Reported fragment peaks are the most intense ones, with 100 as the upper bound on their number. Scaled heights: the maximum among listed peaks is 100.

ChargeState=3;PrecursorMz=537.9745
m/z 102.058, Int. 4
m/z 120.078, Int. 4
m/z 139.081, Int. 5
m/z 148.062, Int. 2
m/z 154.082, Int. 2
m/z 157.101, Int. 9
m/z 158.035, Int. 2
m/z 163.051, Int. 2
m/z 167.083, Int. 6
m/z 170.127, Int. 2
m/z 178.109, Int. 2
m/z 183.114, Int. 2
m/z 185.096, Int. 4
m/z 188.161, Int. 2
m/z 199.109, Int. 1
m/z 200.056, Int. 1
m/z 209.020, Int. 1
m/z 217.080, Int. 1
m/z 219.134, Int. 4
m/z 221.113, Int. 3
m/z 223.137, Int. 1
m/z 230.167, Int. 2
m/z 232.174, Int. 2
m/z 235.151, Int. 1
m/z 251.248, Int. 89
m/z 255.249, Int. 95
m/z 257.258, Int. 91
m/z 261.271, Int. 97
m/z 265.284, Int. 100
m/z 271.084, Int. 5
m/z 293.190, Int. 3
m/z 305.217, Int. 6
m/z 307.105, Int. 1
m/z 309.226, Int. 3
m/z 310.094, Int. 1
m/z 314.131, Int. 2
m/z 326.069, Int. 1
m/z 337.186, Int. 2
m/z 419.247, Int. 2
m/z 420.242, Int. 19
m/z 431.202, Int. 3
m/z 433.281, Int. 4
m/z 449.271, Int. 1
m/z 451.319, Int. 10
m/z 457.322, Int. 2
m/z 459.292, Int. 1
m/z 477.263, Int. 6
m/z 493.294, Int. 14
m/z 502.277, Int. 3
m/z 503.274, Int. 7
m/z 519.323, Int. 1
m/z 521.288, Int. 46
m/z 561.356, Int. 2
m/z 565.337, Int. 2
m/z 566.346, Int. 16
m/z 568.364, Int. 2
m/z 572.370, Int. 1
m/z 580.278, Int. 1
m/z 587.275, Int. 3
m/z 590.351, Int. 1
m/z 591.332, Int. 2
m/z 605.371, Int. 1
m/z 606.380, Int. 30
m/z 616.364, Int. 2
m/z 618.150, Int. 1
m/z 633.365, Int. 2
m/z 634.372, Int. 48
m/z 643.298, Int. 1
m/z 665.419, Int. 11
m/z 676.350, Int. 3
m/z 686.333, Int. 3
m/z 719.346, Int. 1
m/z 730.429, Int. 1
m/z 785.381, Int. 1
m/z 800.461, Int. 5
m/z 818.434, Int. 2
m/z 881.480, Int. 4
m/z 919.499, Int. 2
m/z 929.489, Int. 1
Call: [+304.2071]-DTLPSEVDK[+304.2071]
How sure: secure
Chemical formula: C58[13C]14H120N12[15N]4O24
Calculated mass: 1610.9012 Da
Error: +0.3 ppm
Explained intensity: 25%
Bonds covered: 7 of 8
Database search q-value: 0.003
Protein match: 116 kDa U5 small nuclear ribonucleoprotein component (Eftud2, G3HLL4)
Residues: 748-756
Taxon: Cricetulus griseus
Cleavage: one end was not made by the enzyme
Order not shown by the fragments: S5-E6
Peak assignments: 420.242: b(1)+; 451.319: y(1)+; 493.294: a(2)+; 503.274: b(2)-H2O+; 521.288: b(2)+; 566.346: y(2)+; 606.380: a(3)+; 616.364: b(3)-H2O+; 634.372: b(3)+; 665.419: y(3)+; 881.480: y(5)+; 929.489: b(6)-H2O+

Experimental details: The material is from Cricetulus griseus. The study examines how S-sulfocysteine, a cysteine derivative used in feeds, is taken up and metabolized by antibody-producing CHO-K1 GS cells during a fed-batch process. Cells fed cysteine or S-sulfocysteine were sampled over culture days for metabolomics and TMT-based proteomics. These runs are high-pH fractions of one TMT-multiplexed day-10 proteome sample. Experimental condition: run type: fraction series; strain: CHO-K1 GS; material: cells; extract: tryptic peptides, high pH reversed-phase fraction; fraction: fraction 1. Digestion protease: trypsin. Source instrument: timsTOF Pro.